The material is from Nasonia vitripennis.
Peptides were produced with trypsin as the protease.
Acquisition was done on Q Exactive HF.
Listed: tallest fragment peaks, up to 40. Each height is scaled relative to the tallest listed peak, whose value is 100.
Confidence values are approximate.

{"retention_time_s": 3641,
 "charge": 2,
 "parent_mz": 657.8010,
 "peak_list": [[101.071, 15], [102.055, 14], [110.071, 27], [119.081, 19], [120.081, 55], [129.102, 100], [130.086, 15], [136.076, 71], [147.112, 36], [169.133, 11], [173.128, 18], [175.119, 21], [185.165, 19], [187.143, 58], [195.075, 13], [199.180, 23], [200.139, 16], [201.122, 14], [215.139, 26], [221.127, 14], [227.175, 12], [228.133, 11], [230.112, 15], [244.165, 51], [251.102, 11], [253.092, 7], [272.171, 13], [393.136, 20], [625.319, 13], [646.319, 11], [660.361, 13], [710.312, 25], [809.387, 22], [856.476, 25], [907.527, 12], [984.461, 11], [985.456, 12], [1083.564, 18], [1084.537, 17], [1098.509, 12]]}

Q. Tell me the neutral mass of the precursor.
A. 1313.587 Da, obtained as 2 × (m/z − 1.00728).

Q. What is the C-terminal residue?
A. Residue: lysine (K).

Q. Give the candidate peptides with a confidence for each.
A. YDNLVGM[Oxidation]FDPK
Probability: 90%
Competing matches: none found

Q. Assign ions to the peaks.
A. imm. F 120.08; y1-H2O 129.10; y1-NH3 130.09; imm. Y 136.08; y1 147.11; y2 244.17; a2 251.10; b3 393.14; y6-CH4SO 646.32; y6 710.31; y7 809.39

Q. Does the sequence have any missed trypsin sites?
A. No, none.

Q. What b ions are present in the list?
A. b3.

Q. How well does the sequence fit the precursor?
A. Calculated m/z: 657.8054; error: -6.6 ppm.